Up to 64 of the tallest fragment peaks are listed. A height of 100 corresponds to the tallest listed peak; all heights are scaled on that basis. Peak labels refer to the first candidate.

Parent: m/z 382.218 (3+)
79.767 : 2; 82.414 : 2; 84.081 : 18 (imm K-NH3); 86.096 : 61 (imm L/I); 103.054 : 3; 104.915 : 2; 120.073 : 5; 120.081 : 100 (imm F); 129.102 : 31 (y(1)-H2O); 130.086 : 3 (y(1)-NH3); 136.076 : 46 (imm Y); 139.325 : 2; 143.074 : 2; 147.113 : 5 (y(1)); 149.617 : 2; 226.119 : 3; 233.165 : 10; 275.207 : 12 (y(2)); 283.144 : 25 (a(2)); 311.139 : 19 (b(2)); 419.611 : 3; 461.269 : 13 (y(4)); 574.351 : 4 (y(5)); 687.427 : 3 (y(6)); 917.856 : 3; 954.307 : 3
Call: FYFLIADKK - 99%
Modifications: none | Monoisotopic mass: 1143.6328 Da | Share of listed intensity explained: 89% | Stretches of unproven order: F1-Y2, A6-D7

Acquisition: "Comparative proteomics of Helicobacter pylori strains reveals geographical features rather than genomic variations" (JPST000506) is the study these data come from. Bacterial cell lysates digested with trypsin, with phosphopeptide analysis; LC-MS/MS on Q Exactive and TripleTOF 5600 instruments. Sample details: organism: Helicobacter pylori. Enzyme used for proteolysis: trypsin.